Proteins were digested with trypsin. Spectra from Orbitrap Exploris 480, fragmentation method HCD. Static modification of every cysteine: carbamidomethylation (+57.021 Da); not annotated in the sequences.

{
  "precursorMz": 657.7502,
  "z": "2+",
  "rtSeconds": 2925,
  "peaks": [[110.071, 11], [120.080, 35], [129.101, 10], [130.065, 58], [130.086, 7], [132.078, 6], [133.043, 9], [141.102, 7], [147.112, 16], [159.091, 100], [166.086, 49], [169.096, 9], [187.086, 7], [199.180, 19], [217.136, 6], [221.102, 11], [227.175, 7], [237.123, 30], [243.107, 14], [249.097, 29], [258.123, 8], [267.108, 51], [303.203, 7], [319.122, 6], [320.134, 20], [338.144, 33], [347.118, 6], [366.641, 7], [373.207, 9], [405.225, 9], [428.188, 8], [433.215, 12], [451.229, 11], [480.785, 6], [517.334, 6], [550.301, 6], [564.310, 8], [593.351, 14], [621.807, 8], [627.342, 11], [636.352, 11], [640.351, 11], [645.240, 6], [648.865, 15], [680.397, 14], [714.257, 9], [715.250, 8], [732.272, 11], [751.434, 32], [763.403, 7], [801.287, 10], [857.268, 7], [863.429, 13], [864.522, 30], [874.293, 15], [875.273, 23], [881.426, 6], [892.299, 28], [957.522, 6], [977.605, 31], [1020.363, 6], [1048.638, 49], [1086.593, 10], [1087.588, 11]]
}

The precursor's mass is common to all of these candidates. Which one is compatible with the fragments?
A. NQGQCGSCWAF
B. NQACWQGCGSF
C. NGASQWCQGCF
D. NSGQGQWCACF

The answer is A. Matched b and y ions per candidate: 7 for A, 2 for B, 2 for C and 1 for D.

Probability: 99%
Fragment ions:
- imm W, 159.091
- y1+, 166.086
- imm F, 120.080
- y2+, 237.123
- b8+, 892.299
- b8-NH3+, 875.273
- b8-H2O+, 874.293
- b2+, 243.107
- b7+, 732.272
- b7-H2O+, 714.257
- imm C(cam), 133.043
- b4+, 428.188
- b7-NH3+, 715.250
- b6+, 645.240